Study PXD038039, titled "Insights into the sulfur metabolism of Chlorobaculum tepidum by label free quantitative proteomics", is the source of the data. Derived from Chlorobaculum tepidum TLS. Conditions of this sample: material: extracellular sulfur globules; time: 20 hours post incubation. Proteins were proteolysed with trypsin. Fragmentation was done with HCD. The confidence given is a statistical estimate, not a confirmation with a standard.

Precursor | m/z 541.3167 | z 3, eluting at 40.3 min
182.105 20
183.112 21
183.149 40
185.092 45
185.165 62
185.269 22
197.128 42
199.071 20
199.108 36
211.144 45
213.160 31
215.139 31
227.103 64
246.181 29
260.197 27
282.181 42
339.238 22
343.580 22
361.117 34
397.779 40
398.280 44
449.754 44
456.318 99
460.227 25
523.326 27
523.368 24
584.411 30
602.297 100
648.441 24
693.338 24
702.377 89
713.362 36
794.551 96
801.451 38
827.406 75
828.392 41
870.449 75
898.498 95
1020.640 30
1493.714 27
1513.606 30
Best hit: KMNDLPEPLKPLVK - strong
Molecular formula: C74H128N18O20S | Calculated mass: 1620.9273 Da | Error: +0.6 ppm | Protein: ATP synthase subunit alpha (atpA, Q8KAW8) | Residues: 315-328 | Protein's organism: Chlorobaculum tepidum | Order not fixed by the main ion series: K1-L5, P6-E7, P8-L9, P11-L12, V13-K14
Assigned peaks:
y2 246.181
int PLK 339.238
int MND 361.117
y7^2+ 397.779
y4 456.318
y5 584.411
b5 602.297
int PLKPLV 648.441
y7 794.551
b7 828.392
y9 1020.640